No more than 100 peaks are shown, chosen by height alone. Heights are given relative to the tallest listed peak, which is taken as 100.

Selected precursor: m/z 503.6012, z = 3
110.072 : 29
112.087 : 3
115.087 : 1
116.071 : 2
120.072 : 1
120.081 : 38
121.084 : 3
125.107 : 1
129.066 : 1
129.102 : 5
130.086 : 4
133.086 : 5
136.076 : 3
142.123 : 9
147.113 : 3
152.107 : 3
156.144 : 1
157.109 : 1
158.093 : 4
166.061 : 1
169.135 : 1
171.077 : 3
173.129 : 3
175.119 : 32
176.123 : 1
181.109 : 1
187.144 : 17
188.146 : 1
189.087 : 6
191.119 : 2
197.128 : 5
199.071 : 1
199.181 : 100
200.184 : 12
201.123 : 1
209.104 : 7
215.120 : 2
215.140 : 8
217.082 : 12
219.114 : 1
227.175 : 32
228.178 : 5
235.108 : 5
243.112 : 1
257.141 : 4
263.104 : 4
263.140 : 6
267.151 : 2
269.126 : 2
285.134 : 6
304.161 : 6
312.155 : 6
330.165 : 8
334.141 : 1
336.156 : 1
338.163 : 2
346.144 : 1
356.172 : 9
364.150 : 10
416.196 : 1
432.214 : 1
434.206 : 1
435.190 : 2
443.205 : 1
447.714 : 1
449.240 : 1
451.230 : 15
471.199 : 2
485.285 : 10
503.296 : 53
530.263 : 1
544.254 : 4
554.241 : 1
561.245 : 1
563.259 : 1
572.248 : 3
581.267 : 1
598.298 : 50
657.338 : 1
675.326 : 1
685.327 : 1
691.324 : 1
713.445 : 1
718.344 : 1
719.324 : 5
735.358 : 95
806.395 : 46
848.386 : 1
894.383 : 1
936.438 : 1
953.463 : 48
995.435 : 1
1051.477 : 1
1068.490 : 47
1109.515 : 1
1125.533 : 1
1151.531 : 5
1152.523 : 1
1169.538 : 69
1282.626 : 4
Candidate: ILITDFAHFFER, probability 99%
Chemical formula: C73H105N17O18
Mass error: -0.4 ppm
Matched intensity: 83%
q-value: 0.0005
Measured neutral mass: 1507.782 Da
Residues the ladder does not order: none
Marked peaks: 110.072 = imm H; 112.087 = imm R-NH3; 120.081 = imm F; 121.084 = imm F isotope; 157.109 = y(1)-H2O; 158.093 = y(1)-NH3; 175.119 = y(1); 176.123 = y(1) isotope; 181.109 = internal AH-CO; 187.144 = internal IT-CO; 188.146 = internal IT-CO isotope; 189.087 = internal TD-CO; 191.119 = internal FA-CO; 197.128 = internal IT-H2O; 199.071 = internal TD-H2O; 199.181 = a(2); 200.184 = a(2) isotope; 209.104 = internal AH; 215.140 = internal IT; 217.082 = internal TD; 219.114 = internal FA; 227.175 = b(2); 228.178 = b(2) isotope; 235.108 = internal DF-CO; 257.141 = internal HF-CO; 263.104 = internal DF; 285.134 = internal HF; 304.161 = y(2); 312.155 = internal ITD-H2O; 330.165 = internal ITD; 334.141 = internal DFA; 356.172 = internal FAH; 364.150 = internal TDF; 434.206 = y(3)-NH3; 435.190 = internal TDFA; 451.230 = y(3); 471.199 = internal DFAH; 561.245 = internal HFFE; 581.267 = y(4)-NH3; 598.298 = y(4); 735.358 = y(5); 806.395 = y(6); 936.438 = y(7)-NH3; 953.463 = y(7); 1068.490 = y(8); 1151.531 = y(9)-H2O; 1169.538 = y(9); 1282.626 = y(10)

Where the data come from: The study's record names Spodoptera frugiperda and Trichoplusia ni. Conditions of this sample: strain: Sf21; material: cells; extract: tryptic peptides, high pH reversed-phase prefractionated; method: MaxQuant Andromeda peak list, HCD FTMS. Proteolysis was carried out with trypsin. The peak lists were processed by MaxQuant, which moves fragments of known charge to their 1+ m/z.